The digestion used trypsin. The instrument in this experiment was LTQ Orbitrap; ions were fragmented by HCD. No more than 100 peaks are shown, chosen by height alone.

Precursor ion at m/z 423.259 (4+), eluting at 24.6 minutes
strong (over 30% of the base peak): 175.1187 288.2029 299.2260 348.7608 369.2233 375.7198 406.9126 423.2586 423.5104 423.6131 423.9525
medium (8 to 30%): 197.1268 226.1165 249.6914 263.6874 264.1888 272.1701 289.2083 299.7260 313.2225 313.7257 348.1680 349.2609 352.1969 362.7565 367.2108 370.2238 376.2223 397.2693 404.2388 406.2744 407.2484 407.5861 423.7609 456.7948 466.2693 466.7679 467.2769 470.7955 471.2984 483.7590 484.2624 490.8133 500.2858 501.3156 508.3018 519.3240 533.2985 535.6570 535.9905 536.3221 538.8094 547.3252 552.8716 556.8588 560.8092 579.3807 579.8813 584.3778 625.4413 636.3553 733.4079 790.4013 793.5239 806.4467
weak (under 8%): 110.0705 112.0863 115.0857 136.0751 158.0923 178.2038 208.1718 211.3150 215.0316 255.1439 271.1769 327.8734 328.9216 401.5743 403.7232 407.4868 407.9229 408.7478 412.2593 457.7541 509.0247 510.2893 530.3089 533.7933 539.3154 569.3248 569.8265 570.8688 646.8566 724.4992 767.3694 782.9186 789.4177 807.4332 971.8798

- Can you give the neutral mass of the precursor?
  Taking the proton mass 1.00728 off the m/z and then multiplying by 4 gives 1689.007 Da.

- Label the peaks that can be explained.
  y1 +R	175.1187
y2 +P	272.1701
y3 +P	369.2233
y6(2+) +PQR	375.7198
y8(2+) +SE	483.7590
y9(2+) +V	533.2985
y11(2+) +QV	646.8566
y13(3+) +K[+28.0313]K[+28.0313]	535.6570
b4(2+)	263.6874
b5 +V	625.4413
b5(2+)	313.2225
b6 +V	724.4992
b6(2+)	362.7565
b7(2+) +S	406.2744
b8(2+) +E	470.7955
b9(2+) +P	519.3240
y1-NH3	158.0923
y2-NH3	255.1439
y3-NH3	352.1969
y4-NH3	508.3018
y5-NH3	636.3553
y6-NH3	733.4079
y6-NH3(2+)	367.2108
b7-H2O	793.5239
b7-H2O(2+)	397.2693
parent(4+)	423.2586
R-NH3 immonium	112.0863
b4(2+)+i	264.1888
b5(2+)+i	313.7257
y3+i	370.2238
y6(2+)+i	376.2223
parent(4+)+i	423.5104
parent(4+)+2i	423.7609
b8(2+)+i	471.2984
y8(2+)+i	484.2624
y13(3+)+i	535.9905
y13(3+)+2i	536.3221

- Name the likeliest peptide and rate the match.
  [+28.0313]-GK[+28.0313]K[+28.0313]QVVSEPQRPPR
Estimated probability: 0.90

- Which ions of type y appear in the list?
  y1, y2, y3, y6, y8, y9, y11 and y13.

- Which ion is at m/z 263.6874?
  m/z 263.6874 is due to b4(2+), that is, the first 4 residues (GKKQ), charge 2+.

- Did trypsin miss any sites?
  None were missed.